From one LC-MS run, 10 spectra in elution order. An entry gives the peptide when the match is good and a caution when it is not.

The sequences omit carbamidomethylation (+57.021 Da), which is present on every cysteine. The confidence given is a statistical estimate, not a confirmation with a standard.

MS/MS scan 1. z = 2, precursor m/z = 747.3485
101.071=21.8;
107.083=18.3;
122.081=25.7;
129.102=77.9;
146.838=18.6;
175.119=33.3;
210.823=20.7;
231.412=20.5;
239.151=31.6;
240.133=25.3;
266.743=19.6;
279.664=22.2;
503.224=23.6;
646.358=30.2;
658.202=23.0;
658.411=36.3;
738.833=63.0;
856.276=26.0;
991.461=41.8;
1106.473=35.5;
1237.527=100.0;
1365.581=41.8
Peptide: KQMDETDQTIER (probable)
What each peak is: 101.071 [immonium Q]; 175.119 [y1]; 239.151 [b2-18]; 240.133 [b2-17]; 503.224 [b4]; 738.833 [precursor-17^2]; 991.461 [y8]; 1237.527 [y10]; 1365.581 [y11]

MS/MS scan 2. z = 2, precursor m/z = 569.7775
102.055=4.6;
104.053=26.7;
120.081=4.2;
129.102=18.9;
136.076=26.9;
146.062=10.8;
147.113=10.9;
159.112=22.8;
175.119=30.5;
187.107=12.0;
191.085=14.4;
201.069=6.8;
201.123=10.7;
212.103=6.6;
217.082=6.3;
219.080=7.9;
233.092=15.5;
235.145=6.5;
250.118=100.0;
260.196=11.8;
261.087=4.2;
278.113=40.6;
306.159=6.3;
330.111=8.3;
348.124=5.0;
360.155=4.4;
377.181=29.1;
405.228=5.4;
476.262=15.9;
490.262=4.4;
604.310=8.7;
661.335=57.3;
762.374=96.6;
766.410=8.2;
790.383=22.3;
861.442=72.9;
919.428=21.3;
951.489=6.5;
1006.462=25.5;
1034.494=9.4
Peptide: NYVTGNTVDR (secure)
What each peak is: 136.076 [immonium Y]; 175.119 [y1]; 201.123 [int. VT]; 250.118 [a2]; 261.087 [b2-17]; 278.113 [b2]; 360.155 [b3-17]; 377.181 [b3]; 490.262 [y4]; 604.310 [y5]; 762.374 [y7]; 861.442 [y8]

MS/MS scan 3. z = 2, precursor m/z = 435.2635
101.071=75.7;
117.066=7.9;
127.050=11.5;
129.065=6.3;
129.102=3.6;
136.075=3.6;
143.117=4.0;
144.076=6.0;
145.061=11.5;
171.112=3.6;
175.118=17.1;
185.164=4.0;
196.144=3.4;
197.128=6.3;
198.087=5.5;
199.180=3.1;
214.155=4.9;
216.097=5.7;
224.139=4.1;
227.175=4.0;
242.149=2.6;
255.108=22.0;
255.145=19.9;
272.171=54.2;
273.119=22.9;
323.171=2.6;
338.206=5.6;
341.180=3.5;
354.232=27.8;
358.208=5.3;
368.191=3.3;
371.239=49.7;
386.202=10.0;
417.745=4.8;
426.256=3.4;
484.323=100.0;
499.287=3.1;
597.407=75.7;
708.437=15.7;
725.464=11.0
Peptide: GSQLLVPR (secure)
What each peak is: 101.071 [immonium Q]; 117.066 [a2]; 127.050 [b2-18]; 145.061 [b2]; 175.118 [y1]; 197.128 [int. VP]; 198.087 [int. SQ-18]; 199.180 [int. LL-28]; 214.155 [int. QL-28]; 216.097 [int. SQ]; 227.175 [int. LL]; 242.149 [int. QL]; 255.108 [b3-18]; 255.145 [y2-17]; 272.171 [y2]; 273.119 [b3]; 358.208 [a4]; 368.191 [b4-18]; 371.239 [y3]; 386.202 [b4]; 426.256 [precursor-18^2]; 484.323 [y4]; 499.287 [b5]; 597.407 [y5]; 708.437 [y6-17]; 725.464 [y6]

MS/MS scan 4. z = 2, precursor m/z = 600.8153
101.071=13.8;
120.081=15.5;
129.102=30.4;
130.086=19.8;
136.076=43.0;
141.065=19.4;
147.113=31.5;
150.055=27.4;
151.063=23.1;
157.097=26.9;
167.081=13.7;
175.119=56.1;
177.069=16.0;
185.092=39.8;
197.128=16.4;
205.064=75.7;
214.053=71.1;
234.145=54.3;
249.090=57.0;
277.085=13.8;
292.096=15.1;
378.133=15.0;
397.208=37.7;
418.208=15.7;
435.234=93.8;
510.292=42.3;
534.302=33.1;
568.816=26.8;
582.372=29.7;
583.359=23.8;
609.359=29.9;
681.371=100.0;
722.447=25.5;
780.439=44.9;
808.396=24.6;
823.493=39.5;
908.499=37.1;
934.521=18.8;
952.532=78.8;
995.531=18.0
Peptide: TM[+15.9949]ETLVLYSK (secure)
What each peak is: 129.102 [y1-18]; 130.086 [y1-17]; 136.076 [immonium Y]; 147.113 [y1]; 185.092 [b2-64]; 234.145 [y2]; 249.090 [b2]; 378.133 [b3]; 397.208 [y3]; 510.292 [y4]; 568.816 [precursor-64^2]; 609.359 [y5]; 722.447 [y6]; 823.493 [y7]; 934.521 [y8-18]; 952.532 [y8]
Further peaks fit a co-eluting peptide: M[+15.9949]GSQVFVPYR/2 at m/z 600.30, with 175.119 [y1]; 205.064 [b2]; 292.096 [b3]; 435.234 [y3]; 534.302 [y4]; 681.371 [y5]; 780.439 [y6]; 908.499 [y7]; 995.531 [y8]

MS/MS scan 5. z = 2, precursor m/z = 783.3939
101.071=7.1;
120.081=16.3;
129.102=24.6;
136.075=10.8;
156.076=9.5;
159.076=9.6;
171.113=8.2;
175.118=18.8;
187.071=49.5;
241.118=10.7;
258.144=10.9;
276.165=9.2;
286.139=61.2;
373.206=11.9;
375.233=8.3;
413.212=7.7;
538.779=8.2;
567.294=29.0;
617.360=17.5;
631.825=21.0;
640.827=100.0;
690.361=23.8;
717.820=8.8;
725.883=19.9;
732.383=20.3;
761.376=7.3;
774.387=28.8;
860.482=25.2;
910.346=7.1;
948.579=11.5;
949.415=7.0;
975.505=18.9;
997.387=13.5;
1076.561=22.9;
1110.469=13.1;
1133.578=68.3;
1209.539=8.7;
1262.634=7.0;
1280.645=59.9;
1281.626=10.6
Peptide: DAVFGTDKDIEVTR (secure)
What each peak is: 120.081 [immonium F]; 159.076 [a2]; 171.113 [int. AV]; 175.118 [y1]; 187.071 [b2]; 258.144 [a3]; 276.165 [y2]; 286.139 [b3]; 375.233 [y3]; 538.779 [y9^2]; 567.294 [y10^2]; 617.360 [y5]; 631.825 [y11-18^2]; 640.827 [y11^2]; 690.361 [y12^2]; 725.883 [y13^2]; 732.383 [y6]; 774.387 [precursor-18^2]; 860.482 [y7]; 949.415 [b9]; 975.505 [y8]; 1076.561 [y9]; 1133.578 [y10]; 1262.634 [y11-18]; 1280.645 [y11]

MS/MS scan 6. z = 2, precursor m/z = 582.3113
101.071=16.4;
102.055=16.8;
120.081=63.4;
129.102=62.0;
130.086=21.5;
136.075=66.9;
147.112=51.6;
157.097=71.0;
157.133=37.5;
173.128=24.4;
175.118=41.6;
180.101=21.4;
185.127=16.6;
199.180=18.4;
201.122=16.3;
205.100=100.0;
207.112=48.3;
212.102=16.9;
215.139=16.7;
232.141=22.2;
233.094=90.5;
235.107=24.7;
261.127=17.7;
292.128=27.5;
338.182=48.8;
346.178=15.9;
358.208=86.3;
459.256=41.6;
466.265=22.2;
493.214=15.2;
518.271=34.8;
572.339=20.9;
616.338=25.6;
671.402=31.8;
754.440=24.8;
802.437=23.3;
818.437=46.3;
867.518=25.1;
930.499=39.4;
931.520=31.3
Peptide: TMIM[+15.9949]VLTPNK (secure)
What each peak is: 129.102 [y1-18]; 130.086 [y1-17]; 147.112 [y1]; 205.100 [a2]; 233.094 [b2]; 346.178 [b3]; 358.208 [y3]; 459.256 [y4]; 466.265 [y8^2]; 493.214 [b4]; 572.339 [y5]; 671.402 [y6]; 754.440 [y7-64]; 818.437 [y7]; 931.520 [y8]

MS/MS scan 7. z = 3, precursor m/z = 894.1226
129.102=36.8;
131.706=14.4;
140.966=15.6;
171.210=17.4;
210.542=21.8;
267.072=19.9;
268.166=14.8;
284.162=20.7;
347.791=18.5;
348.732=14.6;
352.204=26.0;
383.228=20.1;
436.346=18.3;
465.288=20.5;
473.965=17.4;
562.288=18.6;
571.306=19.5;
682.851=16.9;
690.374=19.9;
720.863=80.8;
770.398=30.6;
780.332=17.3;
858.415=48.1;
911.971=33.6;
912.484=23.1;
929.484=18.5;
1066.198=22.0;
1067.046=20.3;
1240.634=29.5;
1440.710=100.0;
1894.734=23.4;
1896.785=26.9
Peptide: ASEKVDEVPSVVPAVDEPKEAVEEK (uncertain)
What each peak is: 129.102 [y1-18]; 268.166 [int. VPA]; 383.228 [int. VPSV]; 562.288 [b11-18^2]; 720.863 [y13^2]; 770.398 [y14^2]; 858.415 [b8]; 911.971 [y17^2]; 929.484 [y8]; 1240.634 [b12]; 1440.710 [y13]

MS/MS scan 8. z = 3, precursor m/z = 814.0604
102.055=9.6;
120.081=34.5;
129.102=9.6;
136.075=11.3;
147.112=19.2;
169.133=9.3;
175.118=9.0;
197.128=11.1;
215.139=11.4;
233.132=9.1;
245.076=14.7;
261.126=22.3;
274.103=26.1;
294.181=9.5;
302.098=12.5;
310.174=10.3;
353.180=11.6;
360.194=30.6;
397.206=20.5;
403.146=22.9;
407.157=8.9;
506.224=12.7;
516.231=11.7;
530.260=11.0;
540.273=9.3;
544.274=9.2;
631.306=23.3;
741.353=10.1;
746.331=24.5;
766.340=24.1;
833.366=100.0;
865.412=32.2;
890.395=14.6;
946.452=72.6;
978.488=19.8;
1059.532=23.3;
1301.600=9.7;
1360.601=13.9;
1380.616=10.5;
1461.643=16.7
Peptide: M[+15.9949]LVYQDVITGDELLSDSFSYK isolated at M+1 (probable)
What each peak is: 102.055 [immonium E]; 120.081 [immonium F]; 129.102 [y1-18]; 136.075 [immonium Y]; 147.112 [y1]; 197.128 [b2-64]; 215.139 [int. IT]; 233.132 [a2]; 245.076 [int. DE]; 261.126 [b2]; 274.103 [int. TGD]; 302.098 [int. GDE]; 310.174 [y2]; 360.194 [b3]; 397.206 [y3]; 403.146 [int. TGDE]; 407.157 [int. YQD]; 506.224 [int. VYQD]; 544.274 [y4]; 631.306 [y5]; 746.331 [y6]; 766.340 [b6]; 833.366 [y7]; 865.412 [b7]; 946.452 [y8]; 978.488 [b8]; 1059.532 [y9]; 1380.616 [b12]

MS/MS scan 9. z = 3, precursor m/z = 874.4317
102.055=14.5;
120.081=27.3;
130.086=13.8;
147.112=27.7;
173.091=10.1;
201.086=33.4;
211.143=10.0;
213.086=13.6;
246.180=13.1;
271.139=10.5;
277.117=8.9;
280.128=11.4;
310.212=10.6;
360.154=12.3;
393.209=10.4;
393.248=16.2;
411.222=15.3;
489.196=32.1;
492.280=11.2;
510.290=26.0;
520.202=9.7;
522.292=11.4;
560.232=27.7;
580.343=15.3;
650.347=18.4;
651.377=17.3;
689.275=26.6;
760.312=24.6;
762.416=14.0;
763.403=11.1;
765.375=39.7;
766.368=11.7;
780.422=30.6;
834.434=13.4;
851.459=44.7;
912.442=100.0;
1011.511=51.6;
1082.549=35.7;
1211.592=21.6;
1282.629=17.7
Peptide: EAPLVGNVAPDFEAEAVFDQEFVK (secure)
What each peak is: 102.055 [a1]; 120.081 [immonium F]; 130.086 [y1-17]; 147.112 [y1]; 173.091 [a2]; 201.086 [b2]; 211.143 [int. PL]; 213.086 [int. PD]; 246.180 [y2]; 271.139 [int. VGN]; 277.117 [int. FE]; 280.128 [b3-18]; 310.212 [int. PLV]; 360.154 [int. PDF]; 393.209 [b4-18]; 393.248 [y3]; 411.222 [b4]; 489.196 [int. PDFE]; 492.280 [b5-18]; 510.290 [b5]; 520.202 [int. FDQE]; 522.292 [y4]; 560.232 [int. PDFEA]; 580.343 [int. PLVGNV]; 650.347 [y5]; 689.275 [int. PDFEAE]; 762.416 [b8-18]; 763.403 [b8-17]; 765.375 [y6]; 780.422 [b8]; 834.434 [b9-17]; 851.459 [b9]; 912.442 [y7]; 1011.511 [y8]; 1082.549 [y9]; 1211.592 [y10]; 1282.629 [y11]

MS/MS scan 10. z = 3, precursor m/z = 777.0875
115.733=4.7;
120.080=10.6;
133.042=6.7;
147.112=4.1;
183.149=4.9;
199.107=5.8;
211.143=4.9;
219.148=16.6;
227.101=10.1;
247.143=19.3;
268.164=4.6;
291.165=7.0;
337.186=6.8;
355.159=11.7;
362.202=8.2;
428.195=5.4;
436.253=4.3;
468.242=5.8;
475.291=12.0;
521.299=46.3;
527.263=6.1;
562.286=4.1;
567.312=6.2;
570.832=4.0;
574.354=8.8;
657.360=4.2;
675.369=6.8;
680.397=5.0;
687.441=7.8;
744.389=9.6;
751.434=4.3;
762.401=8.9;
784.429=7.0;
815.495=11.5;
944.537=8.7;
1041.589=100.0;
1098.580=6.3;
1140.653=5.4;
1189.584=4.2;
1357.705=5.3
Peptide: VFIDSLSPLGCVPEQLVLAGSK (secure)
What each peak is: 120.080 [immonium F]; 133.042 [immonium C(cam)]; 147.112 [y1]; 183.149 [int. PL-28]; 199.107 [int. PE-28]; 211.143 [int. PL]; 219.148 [a2]; 227.101 [int. PE]; 247.143 [b2]; 268.164 [int. PLG]; 291.165 [y3]; 355.159 [int. PEQ]; 362.202 [y4]; 428.195 [int. PLGC]; 468.242 [int. PEQL]; 521.299 [y10^2]; 527.263 [int. PLGCV]; 562.286 [b5]; 567.312 [int. PEQLV]; 570.832 [y11^2]; 574.354 [y6]; 657.360 [b6-18]; 675.369 [b6]; 680.397 [int. PEQLVL]; 687.441 [y7]; 744.389 [b7-18]; 762.401 [b7]; 784.429 [y15^2]; 815.495 [y8]; 944.537 [y9]; 1041.589 [y10]; 1140.653 [y11]; 1189.584 [b11]; 1357.705 [y13]

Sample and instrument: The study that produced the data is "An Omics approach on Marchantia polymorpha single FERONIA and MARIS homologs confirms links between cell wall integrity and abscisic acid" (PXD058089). Derived from Marchantia polymorpha. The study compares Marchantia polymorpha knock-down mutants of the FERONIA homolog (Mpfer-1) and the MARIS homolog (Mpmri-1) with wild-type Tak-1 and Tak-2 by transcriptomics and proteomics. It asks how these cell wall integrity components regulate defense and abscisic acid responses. Sample details: run type: fraction series; material: thallus with rhizoids; pooled conditions: Tak-1, Tak-2, Mpfer-1, Mpmri-1; extract: strong cation exchange fractionation; fraction: SCX fraction 6. Digestion protease: trypsin. Instrument: Q Exactive Plus; fragmentation: HCD.